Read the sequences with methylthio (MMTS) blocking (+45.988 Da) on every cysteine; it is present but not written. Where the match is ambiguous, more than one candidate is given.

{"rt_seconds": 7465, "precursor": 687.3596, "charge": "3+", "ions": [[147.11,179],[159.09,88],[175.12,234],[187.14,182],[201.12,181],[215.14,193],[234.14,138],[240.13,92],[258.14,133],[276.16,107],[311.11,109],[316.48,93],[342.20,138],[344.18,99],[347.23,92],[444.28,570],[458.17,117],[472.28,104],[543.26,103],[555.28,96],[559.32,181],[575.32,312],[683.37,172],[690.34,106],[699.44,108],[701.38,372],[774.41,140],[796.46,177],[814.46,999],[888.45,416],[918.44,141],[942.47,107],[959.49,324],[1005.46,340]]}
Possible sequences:
#1 KTQELTLLQSNNDWLEK (99%)
Chemical formula: C90H146N24O31 | Calculated mass: 2059.0586 Da | Bond coverage: 8 of 16 | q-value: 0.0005 | Protein's organism: Saccharomyces cerevisiae | Measured neutral mass: 2059.057 Da | Order not shown by the fragments: K1-T6, L8-Q9, W14-L15
Marked peaks:
147.11  y1+
159.09  immonium W
187.14  int. LT-CO
215.14  int. LT
258.14  y2-H2O+
276.16  y2+
344.18  int. ELT
575.32  y4+
683.37  b6-H2O+
690.34  y5+
701.38  b6+
796.46  b7-H2O+
814.46  b7+
918.44  y7+
1005.46  y8+

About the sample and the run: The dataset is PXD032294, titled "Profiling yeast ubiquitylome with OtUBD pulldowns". The sample analysed here came from Saccharomyces cerevisiae. Proteins were subjected to digestion with trypsin. For these measurements the instrument was Q Exactive.